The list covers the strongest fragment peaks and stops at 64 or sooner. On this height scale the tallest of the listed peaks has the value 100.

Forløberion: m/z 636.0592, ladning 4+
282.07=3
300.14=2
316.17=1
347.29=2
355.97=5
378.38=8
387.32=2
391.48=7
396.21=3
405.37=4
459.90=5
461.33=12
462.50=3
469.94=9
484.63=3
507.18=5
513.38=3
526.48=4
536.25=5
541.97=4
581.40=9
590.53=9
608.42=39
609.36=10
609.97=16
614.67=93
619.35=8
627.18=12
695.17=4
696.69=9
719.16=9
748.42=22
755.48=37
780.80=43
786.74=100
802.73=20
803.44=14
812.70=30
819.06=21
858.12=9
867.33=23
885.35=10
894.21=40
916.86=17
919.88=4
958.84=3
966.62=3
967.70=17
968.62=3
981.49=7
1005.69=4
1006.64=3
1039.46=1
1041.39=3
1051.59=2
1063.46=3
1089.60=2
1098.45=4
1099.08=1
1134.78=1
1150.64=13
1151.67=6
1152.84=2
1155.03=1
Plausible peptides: {"SPDSGHEVELVKEESYFFNISK": "99%"}
Molecular formula: C114H169N27O39
Calculated mass: 2540.2071 Da
Precursor error: +0.2 ppm
Explained intensity: 67%
Backbone bonds with an ion: 16 of 21
Source protein: Methionine--tRNA ligase (metG, P67578)
Location: 155-176
Organism: Staphylococcus aureus
Precursor neutral mass: 2540.208 Da
Stretches of unproven order: G5-H6, K12-E14, I20-K22
Peak assignments:
282.07=3 unassigned
300.14=2 b(3)
316.17=1 unassigned
347.29=2 y(3)
355.97=5 unassigned
378.38=8 y(6)^2
387.32=2 b(4)
391.48=7 unassigned
396.21=3 unassigned
405.37=4 b(8)^2
459.90=5 y(7)^2
461.33=12 y(4)
462.50=3 y(4) isotope
469.94=9 b(9)^2
484.63=3 unassigned
507.18=5 unassigned
513.38=3 unassigned
526.48=4 b(10)^2
536.25=5 unassigned
541.97=4 unassigned
581.40=9 b(6)
590.53=9 y(5)-H2O or b(16)-H2O^3
608.42=39 y(5)
609.36=10 y(5) isotope
609.97=16 unassigned
614.67=93 unassigned
619.35=8 unassigned
627.18=12 unassigned
695.17=4 unassigned
696.69=9 y(11)^2
719.16=9 y(18)^3
748.42=22 y(19)^3
755.48=37 y(6)
780.80=43 unassigned
786.74=100 y(20)^3
802.73=20 y(13)^2
803.44=14 b(15)-H2O^2
812.70=30 b(15)^2
819.06=21 y(21)^3
858.12=9 y(14)-H2O^2
867.33=23 y(14)^2
885.35=10 b(16)-H2O^2 or b(16)-NH3^2
894.21=40 b(16)^2
916.86=17 y(15)^2
919.88=4 unassigned
958.84=3 unassigned
966.62=3 unassigned
967.70=17 b(17)^2
968.62=3 unassigned
981.49=7 unassigned
1005.69=4 y(8)
1006.64=3 y(8) isotope
1039.46=1 unassigned
1041.39=3 unassigned
1051.59=2 b(10)
1063.46=3 unassigned
1089.60=2 unassigned
1098.45=4 unassigned
1099.08=1 unassigned
1134.78=1 unassigned
1150.64=13 b(11)
1151.67=6 b(11) isotope
1152.84=2 unassigned
1155.03=1 unassigned

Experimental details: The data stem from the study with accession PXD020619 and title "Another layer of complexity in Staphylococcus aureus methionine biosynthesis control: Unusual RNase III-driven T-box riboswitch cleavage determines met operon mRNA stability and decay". The sample was sourced from Staphylococcus aureus subsp. aureus str. Newman. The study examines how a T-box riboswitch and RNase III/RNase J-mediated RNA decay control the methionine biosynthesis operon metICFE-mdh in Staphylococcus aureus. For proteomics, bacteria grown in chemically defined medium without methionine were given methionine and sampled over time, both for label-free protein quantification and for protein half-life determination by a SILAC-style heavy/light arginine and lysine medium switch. Sample conditions: strain: Newman; material: cells; medium: chemically defined medium without methionine; treatment: methionine addition after methionine deprivation; dose: 10 mM methionine. Cleaved with trypsin. Fragment tolerance: 0.5 m/z.